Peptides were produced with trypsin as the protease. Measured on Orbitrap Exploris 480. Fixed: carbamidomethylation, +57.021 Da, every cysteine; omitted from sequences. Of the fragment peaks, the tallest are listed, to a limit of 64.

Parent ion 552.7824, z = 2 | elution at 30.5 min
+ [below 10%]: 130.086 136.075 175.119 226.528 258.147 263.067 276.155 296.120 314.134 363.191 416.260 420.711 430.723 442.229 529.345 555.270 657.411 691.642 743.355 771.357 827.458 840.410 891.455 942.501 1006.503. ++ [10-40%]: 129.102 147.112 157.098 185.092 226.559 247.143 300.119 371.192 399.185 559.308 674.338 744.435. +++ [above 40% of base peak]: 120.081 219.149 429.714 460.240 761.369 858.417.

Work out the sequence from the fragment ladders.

The precursor at m/z 552.7824 with charge 2+ has a neutral mass of 1103.550 Da.

y fragments, read from the C-terminus, starting with one water and one proton (19.018):
y1 147.112: +128.094 = K
y2 276.155: +129.043 = E
y3 363.191: +87.036 = S
y4 460.240: +97.049 = P
y5 559.308: +99.068 = V
y6 674.338: +115.030 = D
y7 761.369: +87.031 = S
y8 858.417: +97.048 = P
Final y -> MH+: 246.14 = a gap (could be F + V, in either order)

So far the sequence reads {246.14}PSDVPSEK, with masses in place of the unread parts.

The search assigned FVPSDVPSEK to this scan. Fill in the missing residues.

- FV: calculated 246.137, observed 246.14
Total: 1103.550 Da calculated, 1103.550 Da from the precursor.

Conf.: very high, 99%
Fragment assignments:
120.081,Imm-F
129.102,y1-H2O
130.086,y1-NH3
147.112,y1
157.098,int PS-CO
185.092,int PS
219.149,a2
247.143,b2
258.147,y2-H2O
276.155,y2
300.119,int PSD
314.134,int PSE
363.191,y3
399.185,int VPSD
420.711,y8-H2O^2+
429.714,y8^2+
442.229,y4-H2O
460.240,y4
559.308,y5
674.338,y6
743.355,y7-H2O
761.369,y7
840.410,y8-H2O
858.417,y8